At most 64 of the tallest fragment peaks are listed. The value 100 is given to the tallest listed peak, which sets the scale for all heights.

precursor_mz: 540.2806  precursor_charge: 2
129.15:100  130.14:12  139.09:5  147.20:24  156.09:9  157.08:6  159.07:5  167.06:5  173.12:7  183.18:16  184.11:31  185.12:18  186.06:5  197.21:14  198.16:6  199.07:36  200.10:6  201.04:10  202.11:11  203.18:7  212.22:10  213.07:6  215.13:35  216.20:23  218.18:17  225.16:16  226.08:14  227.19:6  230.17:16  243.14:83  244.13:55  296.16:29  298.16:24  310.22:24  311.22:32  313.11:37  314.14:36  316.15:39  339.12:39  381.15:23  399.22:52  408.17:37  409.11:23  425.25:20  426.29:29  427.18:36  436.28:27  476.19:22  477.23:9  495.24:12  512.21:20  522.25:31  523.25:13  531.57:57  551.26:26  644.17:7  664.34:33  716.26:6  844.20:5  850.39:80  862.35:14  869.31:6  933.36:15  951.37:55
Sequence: KTWLDSMAK
Reliability: 99%
Other contenders: none in contention
Modified residues: none | Molecular formula: C48H78N12O14S | Error: -1.4 ppm | Cleavages seen: 7 of 8 | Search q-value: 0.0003 | Order not fixed by the main ion series: S6-M7
What each peak is:
129.15:100 [y1-H2O]  130.14:12 [none]  139.09:5 [none]  147.20:24 [y1]  156.09:9 [none]  157.08:6 [none]  159.07:5 [immonium W]  167.06:5 [none]  173.12:7 [none]  183.18:16 [none]  184.11:31 [none]  185.12:18 [none]  186.06:5 [none]  197.21:14 [none]  198.16:6 [none]  199.07:36 [none]  200.10:6 [none]  201.04:10 [y2-NH3]  202.11:11 [a2]  203.18:7 [none]  212.22:10 [b2-H2O]  213.07:6 [none]  215.13:35 [none]  216.20:23 [none]  218.18:17 [y2]  225.16:16 [none]  226.08:14 [none]  227.19:6 [none]  230.17:16 [b2]  243.14:83 [none]  244.13:55 [none]  296.16:29 [none]  298.16:24 [none]  310.22:24 [none]  311.22:32 [none]  313.11:37 [none]  314.14:36 [none]  316.15:39 [none]  339.12:39 [none]  381.15:23 [none]  399.22:52 [b3-NH3]  408.17:37 [none]  409.11:23 [none]  425.25:20 [none]  426.29:29 [none]  427.18:36 [none]  436.28:27 [y4]  476.19:22 [y8^2]  477.23:9 [none]  495.24:12 [none]  512.21:20 [b4-NH3]  522.25:31 [none]  523.25:13 [none]  531.57:57 [prec-H2O^2]  551.26:26 [y5]  644.17:7 [none]  664.34:33 [y6]  716.26:6 [none]  844.20:5 [none]  850.39:80 [y7]  862.35:14 [b7]  869.31:6 [none]  933.36:15 [b8]  951.37:55 [y8]

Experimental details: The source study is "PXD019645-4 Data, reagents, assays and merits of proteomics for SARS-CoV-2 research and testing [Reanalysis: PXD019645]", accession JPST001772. Proteolytic enzyme: trypsin. Mass spectrometer: Orbitrap Fusion Lumos. Fragment masses are of low resolution, good to about 0.5 m/z.